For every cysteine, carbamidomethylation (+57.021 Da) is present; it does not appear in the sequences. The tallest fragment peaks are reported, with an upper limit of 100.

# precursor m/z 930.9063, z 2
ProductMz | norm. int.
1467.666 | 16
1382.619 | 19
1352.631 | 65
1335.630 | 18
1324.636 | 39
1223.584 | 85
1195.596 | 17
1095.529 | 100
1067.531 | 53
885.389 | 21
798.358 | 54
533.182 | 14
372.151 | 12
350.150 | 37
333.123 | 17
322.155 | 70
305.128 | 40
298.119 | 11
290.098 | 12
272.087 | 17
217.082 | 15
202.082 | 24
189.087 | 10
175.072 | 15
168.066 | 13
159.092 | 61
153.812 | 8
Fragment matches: 1382.619 [y12] | 350.150 [b2 +WY] | 798.358 [b5 +EYR] | 885.389 [b6 +S] | 1095.529 [b8 +PI] | 1223.584 [b9 +Q] | 1352.631 [b10 +E] | 290.098 [y3-H2O] | 322.155 [a2] | 1067.531 [a8] | 1195.596 [a9] | 1324.636 [a10] | 175.072 [internal-SS] | 202.082 [internal-NS] | 372.151 [internal-QEN] | 159.092 [imm W]
Leading candidate: WYEYRSPIQENSSDS
Confidence: 0.99
Other candidates: none close
Mods: none
Elemental formula: C81H113N21O30
Theoretical neutral mass: 1859.7962 Da
Mass error: +1.0 ppm
Matched intensity: 79%
Bond coverage: 7 of 14

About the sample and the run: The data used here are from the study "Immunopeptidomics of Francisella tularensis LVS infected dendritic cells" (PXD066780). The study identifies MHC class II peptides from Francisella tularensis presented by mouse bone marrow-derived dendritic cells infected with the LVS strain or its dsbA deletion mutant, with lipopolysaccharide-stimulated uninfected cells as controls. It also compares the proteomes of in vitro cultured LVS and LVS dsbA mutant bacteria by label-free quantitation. Protease treatment was omitted before the peptides were measured. Run on Q Exactive.